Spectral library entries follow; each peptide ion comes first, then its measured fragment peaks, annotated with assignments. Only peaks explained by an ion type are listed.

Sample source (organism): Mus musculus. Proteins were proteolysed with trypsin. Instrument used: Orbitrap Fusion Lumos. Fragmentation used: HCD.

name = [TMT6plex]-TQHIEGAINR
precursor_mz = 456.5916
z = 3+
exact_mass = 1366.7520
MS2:
  158.092  4 "y_1-NH3"
  175.119  15 "y_1"
  187.071  2 "internal EG"
  228.134  2 "internal IN"
  230.170  8 "intact tag"
  258.109  7 "internal EGA"
  272.135  14 "y_2-NH3"
  289.162  4 "y_2"
  290.158  2 "b_3-NH3^2"
  298.671  18 "b_3^2"
  300.155  3 "internal IEG"
  303.223  4 "a_1"
  331.218  24 "b_1"
  355.213  2 "b_4^2"
  371.192  3 "internal IEGA"
  385.220  3 "y_3-NH3"
  402.246  4 "y_3"
  419.735  3 "b_5^2"
  431.282  17 "a_2"
  441.266  13 "b_2-H2O"
  448.246  5 "b_6^2"
  459.276  100 "b_2"
  473.283  3 "y_4"
  513.278  4 "y_5-NH3"
  530.304  40 "y_5"
  568.340  28 "a_3"
  579.308  3 "b_3-NH3"
  596.335  40 "b_3"
  641.336  12 "y_6-H2O"
  642.321  3 "y_6-NH3"
  659.347  60 "y_6"
  772.430  16 "y_7"
  909.488  2 "y_8"
END
Certainty: near certain, 99%

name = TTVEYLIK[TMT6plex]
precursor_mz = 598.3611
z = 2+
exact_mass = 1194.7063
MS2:
  136.076  11 "immonium Y"
  173.128  7 "internal TV-CO"
  175.108  13 "a_2"
  183.113  2 "internal TV-H2O"
  185.092  35 "b_2-H2O"
  201.123  13 "internal TV"
  203.103  18 "b_2"
  229.118  19 "internal VE"
  230.170  23 "intact tag"
  249.160  7 "internal YL-CO"
  265.118  9 "internal EY-CO"
  275.103  3 "internal EY-H2O"
  277.155  4 "internal YL"
  284.161  28 "b_3-H2O"
  293.113  9 "internal EY"
  302.171  4 "b_3"
  330.166  4 "internal TVE"
  359.249  2 "y_1-NH3"
  376.276  95 "y_1"
  388.187  2 "internal EYL-H2O"
  392.182  7 "internal VEY"
  403.219  2 "a_4"
  406.197  3 "internal EYL"
  413.203  4 "b_4-H2O"
  431.214  7 "b_4"
  489.360  100 "y_2"
  576.266  2 "b_5-H2O"
  602.444  70 "y_3"
  765.507  60 "y_4"
  876.538  11 "y_5-H2O"
  894.549  35 "y_5"
  993.616  10 "y_6"
END
Certainty: near certain, 99%

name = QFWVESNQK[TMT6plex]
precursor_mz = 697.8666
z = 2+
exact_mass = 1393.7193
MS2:
  120.081  12 "immonium F"
  159.092  82 "immonium W"
  229.118  4 "internal VE"
  230.170  46 "intact tag"
  248.139  55 "a_2"
  258.124  36 "b_2-H2O"
  258.160  19 "internal WV-CO"
  259.108  6 "b_2-NH3"
  276.135  29 "b_2"
  286.155  7 "internal WV"
  306.160  4 "internal FW-CO"
  334.155  8 "internal FW"
  376.276  51 "y_1"
  444.204  16 "b_3-H2O"
  445.188  32 "b_3-NH3"
  462.214  29 "b_3"
  486.325  4 "y_2-H2O"
  487.308  9 "y_2-NH3"
  504.335  31 "y_2"
  543.272  6 "b_4-H2O"
  544.256  5 "b_4-NH3"
  601.352  7 "y_3-NH3"
  618.378  31 "y_3"
  672.314  3 "b_5-H2O"
  687.399  4 "y_4-H2O"
  688.383  8 "y_4-NH3"
  705.410  87 "y_4"
  816.442  25 "y_5-H2O"
  817.426  14 "y_5-NH3"
  834.452  100 "y_5"
  915.510  4 "y_6-H2O"
  916.495  8 "y_6-NH3"
  933.520  60 "y_6"
  1102.573  6 "y_7-NH3"
  1119.600  35 "y_7"
END
Certainty: near certain, 99%

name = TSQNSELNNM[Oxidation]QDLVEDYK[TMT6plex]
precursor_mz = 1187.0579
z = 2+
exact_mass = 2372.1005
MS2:
  171.076  3 "b_2-H2O"
  198.087  6 "internal SQ-H2O"
  199.071  4 "internal SE-H2O"
  202.082  7 "internal NS"
  216.098  8 "internal SQ"
  217.082  3 "internal SE"
  230.170  26 "intact tag"
  243.109  7 "internal QN"
  299.135  5 "b_3-H2O"
  312.130  8 "internal SQN-H2O"
  313.114  13 "internal NSE-H2O"
  330.141  8 "internal SQN"
  331.125  7 "internal NSE"
  376.276  37 "y_1"
  391.128  3 "internal M[Oxidation]QD"
  414.162  4 "b_4-NH3"
  431.188  5 "b_4"
  501.194  3 "b_5-NH3"
  505.171  3 "internal NM[Oxidation]QD"
  539.339  100 "y_2"
  629.252  3 "b_6-H2O"
  654.366  42 "y_3"
  765.397  11 "y_4-H2O"
  783.408  63 "y_4"
  882.476  36 "y_5"
  995.560  35 "y_6"
  1110.586  21 "y_7"
  1111.590  21 "y_7 13C"
  1220.633  3 "y_8-H2O"
  1221.625  11 "y_8-NH3"
  1238.645  12 "y_8"
  1239.648  14 "y_8 13C"
  1321.682  10 "y_9-CH4SO"
  1322.685  13 "y_9-CH4SO 13C"
  1435.723  8 "y_10-CH4SO"
  1436.728  13 "y_10-CH4SO 13C"
  1549.766  8 "y_11-CH4SO"
  1662.850  3 "y_12-CH4SO"
END
Certainty: near certain, 99%

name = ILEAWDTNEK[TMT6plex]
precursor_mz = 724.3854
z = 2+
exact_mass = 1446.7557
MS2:
  159.092  34 "immonium W"
  173.092  4 "internal EA-CO"
  199.180  72 "a_2"
  201.087  5 "internal EA"
  215.139  6 "internal LE-CO"
  227.175  58 "b_2"
  230.129  6 "internal AW-CO"
  230.170  52 "intact tag"
  243.134  20 "internal LE"
  258.124  9 "internal AW"
  302.114  5 "internal WD"
  314.171  18 "internal LEA"
  356.218  24 "b_3"
  369.156  5 "internal EAW-H2O"
  373.150  4 "internal AWD"
  376.276  58 "y_1"
  387.167  5 "internal EAW"
  427.255  7 "b_4"
  487.308  8 "y_2-H2O"
  505.318  29 "y_2"
  602.334  7 "y_3-NH3"
  619.361  44 "y_3"
  702.398  6 "y_4-H2O"
  703.383  5 "y_4-NH3"
  720.409  83 "y_4"
  817.425  13 "y_5-H2O"
  818.409  9 "y_5-NH3"
  835.435  100 "y_5"
  1003.505  5 "y_6-H2O"
  1004.488  5 "y_6-NH3"
  1021.514  53 "y_6"
  1075.526  4 "y_7-NH3"
  1092.551  30 "y_7"
  1203.583  9 "y_8-H2O"
  1221.593  19 "y_8"
END
Certainty: near certain, 99%